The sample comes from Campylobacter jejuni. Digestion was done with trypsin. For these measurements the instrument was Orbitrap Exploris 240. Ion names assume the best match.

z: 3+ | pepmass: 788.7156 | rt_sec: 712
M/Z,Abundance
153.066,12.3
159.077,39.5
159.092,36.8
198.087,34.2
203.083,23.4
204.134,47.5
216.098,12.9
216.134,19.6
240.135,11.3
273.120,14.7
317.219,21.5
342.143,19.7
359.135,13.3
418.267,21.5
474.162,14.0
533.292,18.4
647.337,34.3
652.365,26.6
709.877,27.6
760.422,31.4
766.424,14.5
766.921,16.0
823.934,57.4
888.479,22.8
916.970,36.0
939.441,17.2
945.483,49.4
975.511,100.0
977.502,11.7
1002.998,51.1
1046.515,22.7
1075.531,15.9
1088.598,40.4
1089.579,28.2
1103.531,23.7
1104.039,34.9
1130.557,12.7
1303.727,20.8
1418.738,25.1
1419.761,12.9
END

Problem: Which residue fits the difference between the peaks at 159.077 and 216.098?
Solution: The separation is 57.021, consistent with glycine (G) at residue mass 57.021.

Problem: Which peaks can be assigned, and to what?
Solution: 159.077 b2, 159.092 imm. W, 198.087 b3-H2O, 204.134 y2, 216.098 b3, 216.134 SK internal, 273.120 b4, 317.219 y3, 342.143 b5-H2O, 359.135 DGW internal, 418.267 y4, 474.162 DGWD internal, 533.292 y5, 647.337 y6, 652.365 y12(2+), 709.877 y13(2+), 760.422 y7, 766.424 y14(2+), 766.921 y14(2+) isotope, 823.934 y15(2+), 888.479 y8, 916.970 y16(2+), 945.483 y17(2+), 975.511 y9, 1002.998 y18(2+), 1046.515 y19(2+), 1088.598 y10, 1103.531 y21(2+), 1104.039 y21(2+) isotope, 1303.727 y12, 1418.738 y13

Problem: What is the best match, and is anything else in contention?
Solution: GTGGSDGWDIDSKISQLNDTLGK (99%)

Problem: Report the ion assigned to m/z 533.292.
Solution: m/z 533.292 is due to y5, that is, the last 5 residues (DTLGK), charge 1+.

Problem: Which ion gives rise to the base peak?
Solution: m/z 975.511: y9, the last 9 residues (SQLNDTLGK), charge 1+.

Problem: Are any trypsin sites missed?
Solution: Cleavage was missed after K13, for a total of 1.